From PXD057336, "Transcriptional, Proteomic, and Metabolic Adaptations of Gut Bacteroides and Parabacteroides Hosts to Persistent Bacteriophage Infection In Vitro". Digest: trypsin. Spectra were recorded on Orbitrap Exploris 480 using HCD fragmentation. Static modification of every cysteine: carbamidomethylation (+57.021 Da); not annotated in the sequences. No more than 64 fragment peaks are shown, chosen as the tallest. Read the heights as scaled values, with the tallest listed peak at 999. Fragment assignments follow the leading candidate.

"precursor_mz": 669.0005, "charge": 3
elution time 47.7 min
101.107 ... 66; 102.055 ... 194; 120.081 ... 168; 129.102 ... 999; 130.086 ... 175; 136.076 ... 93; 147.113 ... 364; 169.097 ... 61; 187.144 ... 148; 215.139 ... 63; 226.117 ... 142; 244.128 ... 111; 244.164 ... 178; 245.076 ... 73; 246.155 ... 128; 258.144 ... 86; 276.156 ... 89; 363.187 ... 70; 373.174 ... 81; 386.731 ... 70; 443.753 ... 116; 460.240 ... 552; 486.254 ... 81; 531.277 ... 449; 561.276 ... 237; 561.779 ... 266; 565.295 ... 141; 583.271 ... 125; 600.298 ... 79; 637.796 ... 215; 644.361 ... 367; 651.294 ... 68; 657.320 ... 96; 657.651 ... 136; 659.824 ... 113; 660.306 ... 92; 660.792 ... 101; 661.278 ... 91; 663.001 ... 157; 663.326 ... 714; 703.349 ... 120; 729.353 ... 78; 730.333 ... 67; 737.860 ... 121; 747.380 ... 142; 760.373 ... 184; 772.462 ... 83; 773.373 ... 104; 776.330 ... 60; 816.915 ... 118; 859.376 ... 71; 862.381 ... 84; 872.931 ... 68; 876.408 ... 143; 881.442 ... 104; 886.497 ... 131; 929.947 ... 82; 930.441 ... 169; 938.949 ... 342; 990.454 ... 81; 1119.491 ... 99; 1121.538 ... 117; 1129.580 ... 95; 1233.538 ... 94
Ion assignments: {"101.11": "a1", "102.06": "immonium E", "120.08": "immonium F", "129.10": "y1-H2O", "130.09": "y1-NH3", "147.11": "y1", "169.10": "internal AP", "226.12": "b2-H2O", "244.13": "b2", "245.08": "internal DE", "258.14": "y2-H2O", "276.16": "y2", "363.19": "y3", "373.17": "b3", "386.73": "y7++", "443.75": "y8++", "460.24": "y4", "486.25": "b4", "531.28": "y5", "565.30": "y10++", "583.27": "b5-NH3", "600.30": "b5", "644.36": "y6", "663.00": "precursor-H2O+++", "663.33": "precursor-NH3+++", "703.35": "y12++", "729.35": "b6-H2O", "730.33": "b6-NH3", "737.86": "b12++", "760.37": "y13++", "772.46": "y7", "773.37": "b13++", "816.92": "y14++", "859.38": "b7-NH3", "872.93": "y15-NH3++", "876.41": "b7", "881.44": "y15++", "886.50": "y8", "929.95": "b16++", "930.44": "y16-NH3++", "938.95": "y16++", "990.45": "b8", "1119.49": "b9", "1129.58": "y10", "1233.54": "b10"}
Assignment: KDELNFENENKIAPSEK
Confidence: high, 99%
Calculated mass: 2003.9800 Da
Error: -0.2 ppm
Bonds covered: 15 of 16
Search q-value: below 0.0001
Protein match: Protein RecA (recA, A0A3E4KY51)
Protein positions: 4-20
Taxon: Bacteroides intestinalis
Observed mass: 2003.980 Da
Stretches of unproven order: F6-E7